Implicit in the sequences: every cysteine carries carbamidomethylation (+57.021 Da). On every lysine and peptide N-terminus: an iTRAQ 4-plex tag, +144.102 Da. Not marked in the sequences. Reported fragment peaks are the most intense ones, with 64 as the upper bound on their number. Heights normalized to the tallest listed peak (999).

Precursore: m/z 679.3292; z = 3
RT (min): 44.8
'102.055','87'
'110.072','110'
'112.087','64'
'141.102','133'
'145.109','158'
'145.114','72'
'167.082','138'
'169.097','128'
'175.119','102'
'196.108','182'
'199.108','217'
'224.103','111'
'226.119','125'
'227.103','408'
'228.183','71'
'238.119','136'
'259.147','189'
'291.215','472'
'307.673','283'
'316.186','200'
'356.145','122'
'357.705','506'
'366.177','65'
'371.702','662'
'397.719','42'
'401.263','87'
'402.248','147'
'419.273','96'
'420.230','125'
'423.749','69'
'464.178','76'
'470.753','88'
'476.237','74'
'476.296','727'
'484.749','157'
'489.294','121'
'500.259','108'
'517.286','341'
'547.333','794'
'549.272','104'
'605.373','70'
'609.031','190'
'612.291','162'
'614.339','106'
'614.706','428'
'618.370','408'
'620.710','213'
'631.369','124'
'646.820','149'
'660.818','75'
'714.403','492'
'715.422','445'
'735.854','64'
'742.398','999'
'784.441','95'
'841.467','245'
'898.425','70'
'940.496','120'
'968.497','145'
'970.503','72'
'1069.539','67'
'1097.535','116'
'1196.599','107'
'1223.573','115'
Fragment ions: 102.06 [immonium E], 112.09 [immonium R-NH3], 141.10 [PA-CO internal], 145.11 [intact tag], 169.10 [PA internal], 199.11 [EP-CO internal], 226.12 [PQ internal], 227.10 [EP internal], 259.15 [b(3) 2+], 291.22 [y(1)], 307.67 [b(4) 2+], 356.15 [PEE internal], 371.70 [b(5) 2+], 401.26 [y(2)-H2O], 402.25 [y(2)-NH3], 419.27 [y(2)], 420.23 [b(6) 2+], 476.24 [b(7)-NH3 2+], 476.30 [y(3)], 484.75 [b(7) 2+], 489.29 [a(3)], 500.26 [b(3)-NH3], 517.29 [b(3)], 547.33 [y(4)], 549.27 [b(8) 2+], 612.29 [b(10)-H3PO4 2+], 614.34 [b(4)], 618.37 [y(5)], 660.82 [b(11)-H3PO4 2+], 714.40 [a(5)], 715.42 [y(6)], 742.40 [b(5)], 784.44 [y(7)-H3PO4], 841.47 [y(8)-H3PO4], 940.50 [a(7)], 968.50 [b(7)], 970.50 [y(9)-H3PO4], 1069.54 [a(8)], 1097.54 [b(8)], 1196.60 [y(11)-H3PO4], 1223.57 [b(10)-H3PO4]
Top candidate: RSEPQPEEGS[Phospho]PAAGQK
Match confidence: 0.99
Molecular formula: C76[13C]6H135N24[15N]2O32P
Calculated mass: 2034.9615 Da
Precursor mass error: +2.1 ppm
Intensity explained: 75%
Bond coverage: 12 of 15
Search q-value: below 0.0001
From protein: DNA (cytosine-5)-methyltransferase 3A (Dnmt3a, O88508)
Organism: Mus musculus
Order taken from the database: R1-E3, G9-S10

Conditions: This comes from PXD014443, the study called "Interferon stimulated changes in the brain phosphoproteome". Species of origin: Mus musculus. Experimental condition: material: primary astrocytes; extract: singly phosphorylated peptides; fraction: 2. Enzyme used for proteolysis: trypsin. Instrument: Q Exactive.